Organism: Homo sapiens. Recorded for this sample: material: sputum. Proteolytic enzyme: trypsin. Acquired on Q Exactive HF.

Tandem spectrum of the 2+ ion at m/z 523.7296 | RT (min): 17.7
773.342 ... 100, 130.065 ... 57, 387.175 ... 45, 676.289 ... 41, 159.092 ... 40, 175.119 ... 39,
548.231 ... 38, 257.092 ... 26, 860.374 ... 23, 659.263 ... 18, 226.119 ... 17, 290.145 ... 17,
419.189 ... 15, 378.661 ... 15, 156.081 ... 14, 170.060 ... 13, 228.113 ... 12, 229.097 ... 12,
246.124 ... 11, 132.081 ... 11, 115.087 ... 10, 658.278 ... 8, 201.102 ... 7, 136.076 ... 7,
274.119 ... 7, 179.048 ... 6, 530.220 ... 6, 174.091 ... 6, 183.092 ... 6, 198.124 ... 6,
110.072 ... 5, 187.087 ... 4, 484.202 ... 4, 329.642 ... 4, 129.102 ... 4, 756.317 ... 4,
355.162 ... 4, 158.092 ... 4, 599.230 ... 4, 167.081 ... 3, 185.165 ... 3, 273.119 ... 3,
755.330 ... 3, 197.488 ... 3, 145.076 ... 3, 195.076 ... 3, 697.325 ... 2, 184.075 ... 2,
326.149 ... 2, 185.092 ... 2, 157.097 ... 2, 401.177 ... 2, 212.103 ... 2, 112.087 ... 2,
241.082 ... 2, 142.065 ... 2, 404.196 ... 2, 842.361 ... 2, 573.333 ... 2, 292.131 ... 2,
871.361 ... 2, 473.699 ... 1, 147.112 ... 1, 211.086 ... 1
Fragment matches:
ion	m/z
imm R-NH3	112.087
internal SP-CO	157.097
y1-NH3	158.092
imm W	159.092
internal SP-H2O	167.081
y1	175.119
internal SP	185.092
internal PQ-CO	198.124
internal PQ	226.119
a2	246.124
y2-NH3	273.119
b2	274.119
y2	290.145
y5-H2O++	329.642
internal PQE	355.162
y6-NH3++	378.661
y6++	387.175
y3-H2O	401.177
y3	419.189
internal PQEE	484.202
y4-H2O	530.220
y4	548.231
internal PQEED	599.230
y5-H2O	658.278
y5-NH3	659.263
y5	676.289
y6-H2O	755.330
y6-NH3	756.317
y6	773.342
y7-H2O	842.361
y7	860.374
Sequence: WSPQEEDR
How sure: 99%
Modifications: none; Elemental formula: C44H63N13O17; Error: -1.8 ppm; Backbone bonds with an ion: 7 of 7; Source protein: Cystatin-SA (CST2, P09228); Location: 21-28; Order taken from the database: none